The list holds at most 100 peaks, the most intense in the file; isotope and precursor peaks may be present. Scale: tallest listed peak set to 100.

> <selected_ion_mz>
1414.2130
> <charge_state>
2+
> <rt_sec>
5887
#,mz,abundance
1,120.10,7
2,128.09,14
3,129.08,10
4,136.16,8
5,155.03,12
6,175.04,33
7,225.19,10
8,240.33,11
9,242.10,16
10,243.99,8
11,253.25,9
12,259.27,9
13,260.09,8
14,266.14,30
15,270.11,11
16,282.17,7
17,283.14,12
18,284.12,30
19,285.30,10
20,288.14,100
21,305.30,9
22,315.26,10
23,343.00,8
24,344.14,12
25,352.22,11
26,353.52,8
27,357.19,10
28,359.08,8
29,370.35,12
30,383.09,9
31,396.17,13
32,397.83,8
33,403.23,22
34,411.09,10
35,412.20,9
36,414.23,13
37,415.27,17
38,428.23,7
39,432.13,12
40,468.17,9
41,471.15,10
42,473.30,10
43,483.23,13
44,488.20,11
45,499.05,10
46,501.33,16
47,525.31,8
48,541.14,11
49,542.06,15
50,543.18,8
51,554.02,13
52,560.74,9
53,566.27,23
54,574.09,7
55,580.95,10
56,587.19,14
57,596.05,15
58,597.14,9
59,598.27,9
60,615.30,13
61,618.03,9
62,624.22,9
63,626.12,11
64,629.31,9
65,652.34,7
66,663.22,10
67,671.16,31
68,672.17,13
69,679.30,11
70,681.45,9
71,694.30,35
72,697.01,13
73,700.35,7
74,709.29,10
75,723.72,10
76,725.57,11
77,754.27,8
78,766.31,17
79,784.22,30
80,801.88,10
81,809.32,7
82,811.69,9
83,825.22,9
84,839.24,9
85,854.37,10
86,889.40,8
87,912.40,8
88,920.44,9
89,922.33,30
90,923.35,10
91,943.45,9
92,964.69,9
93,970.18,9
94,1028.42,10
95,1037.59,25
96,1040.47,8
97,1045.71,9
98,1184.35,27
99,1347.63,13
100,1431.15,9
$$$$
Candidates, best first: {"[Acetyl]-LQMQQLQQNNIVYFDLDKYDIR": "90%"}
Modified residues: acetylation on the N-terminus | Elemental formula: C126H195N33O39S | Theoretical neutral mass: 2826.4011 Da | Explained intensity: 43%
Fragment ions: immonium F = 120.10, a1 = 128.09, immonium Y = 136.16, y1 = 175.04, b2-H2O = 266.14, y2-H2O = 270.11, b2 = 284.12, y2 = 288.14, y3 = 403.23, b3 = 415.27, b4-H2O = 525.31, y4 = 566.27, b5 = 671.16, b5 iso1 = 672.17, y5 = 694.30, b6-H2O = 766.31, b6 = 784.22, y6 = 809.32, b7 = 912.40, y7 = 922.33, y7 iso1 = 923.35, y8 = 1037.59, b8 = 1040.47, y9 = 1184.35, y10 = 1347.63

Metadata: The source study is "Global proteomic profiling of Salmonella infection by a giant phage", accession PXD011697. The sample under study is from Salmonella phage SPN3US. Recorded for this sample: material: cells; medium: M9CA medium with glucose. Proteins were subjected to digestion with trypsin. Measured on Orbitrap Fusion Lumos. Expect fragment mass errors of up to 0.5 m/z.